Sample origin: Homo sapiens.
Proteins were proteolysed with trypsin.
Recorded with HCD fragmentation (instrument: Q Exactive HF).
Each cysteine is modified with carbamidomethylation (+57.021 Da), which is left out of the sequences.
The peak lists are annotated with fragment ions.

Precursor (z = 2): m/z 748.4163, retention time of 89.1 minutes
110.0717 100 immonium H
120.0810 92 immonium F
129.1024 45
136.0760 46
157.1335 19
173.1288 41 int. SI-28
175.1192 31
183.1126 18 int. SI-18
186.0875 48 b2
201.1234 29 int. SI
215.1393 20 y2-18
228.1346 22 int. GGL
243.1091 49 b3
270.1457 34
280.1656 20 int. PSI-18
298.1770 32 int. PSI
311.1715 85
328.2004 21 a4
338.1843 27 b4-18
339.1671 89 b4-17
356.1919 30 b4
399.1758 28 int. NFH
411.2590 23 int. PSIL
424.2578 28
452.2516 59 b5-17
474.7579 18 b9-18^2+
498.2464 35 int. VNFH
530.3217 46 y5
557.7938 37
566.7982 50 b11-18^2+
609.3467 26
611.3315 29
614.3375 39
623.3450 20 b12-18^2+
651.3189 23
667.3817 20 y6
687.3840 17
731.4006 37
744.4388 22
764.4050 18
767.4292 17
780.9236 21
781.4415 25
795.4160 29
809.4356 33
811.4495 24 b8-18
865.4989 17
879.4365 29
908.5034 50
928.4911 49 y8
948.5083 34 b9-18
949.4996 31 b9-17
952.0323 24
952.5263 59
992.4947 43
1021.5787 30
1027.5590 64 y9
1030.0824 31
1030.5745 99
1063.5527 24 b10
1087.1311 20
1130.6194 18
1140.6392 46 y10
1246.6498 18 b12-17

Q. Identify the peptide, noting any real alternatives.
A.
1. QGGLLVNFHPSILT (0.99)